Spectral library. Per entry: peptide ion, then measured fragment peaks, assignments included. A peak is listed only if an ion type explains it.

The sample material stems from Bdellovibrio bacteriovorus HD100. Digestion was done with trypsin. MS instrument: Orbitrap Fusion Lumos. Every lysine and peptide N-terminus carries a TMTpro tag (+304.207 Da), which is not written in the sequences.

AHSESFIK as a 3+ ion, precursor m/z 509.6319
	110.071 235 Imm-H
	257.158 497 b2(2+)
	291.669 184 b3-H2O(2+)
	300.674 271 b3(2+)
	305.214 306 intact tag
	365.195 238 b4(2+)
	376.251 652 b1
	399.706 511 b5-H2O(2+)
	408.712 330 b5(2+)
	451.319 1000 y1
	485.315 105 a2
	513.309 231 b2
	564.403 359 y2
	600.341 50 b3
	711.474 107 y3
	729.381 32 b4
	798.503 125 y4
	816.415 41 b5
Probability: 99%

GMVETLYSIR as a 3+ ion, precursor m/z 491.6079
	136.075 121 Imm-Y
	175.118 167 y1
	201.123 44 SI internal
	271.176 55 y2-NH3
	305.213 79 intact tag
	358.207 57 y3-NH3
	362.235 408 b1
	375.234 315 y3
	465.280 264 a2
	493.275 1000 b2
	538.297 820 y4
	564.350 119 a3
	592.343 469 b3
	651.381 312 y5
	721.386 374 b4
	752.427 237 y6
	794.440 37 a5
	804.424 114 b5-H2O
	822.434 119 b5
	863.461 97 y7-H2O
	881.472 63 y7
Probability: 99%

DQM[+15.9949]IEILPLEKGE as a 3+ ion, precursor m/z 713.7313
	305.214 121 intact tag
	420.240 174 b1
	488.784 312 y6(2+)
	548.297 443 b2
	619.367 79 y3-H2O
	637.383 180 y3
	695.333 1000 b3
	766.425 283 y4
	772.488 149 PLEK internal
	808.418 144 b4
	873.464 173 b5-CH4SO
	879.505 114 y5
	937.456 802 b5
	976.558 753 y6
	986.541 79 b6-CH4SO
	1050.543 231 b6
Probability: 99%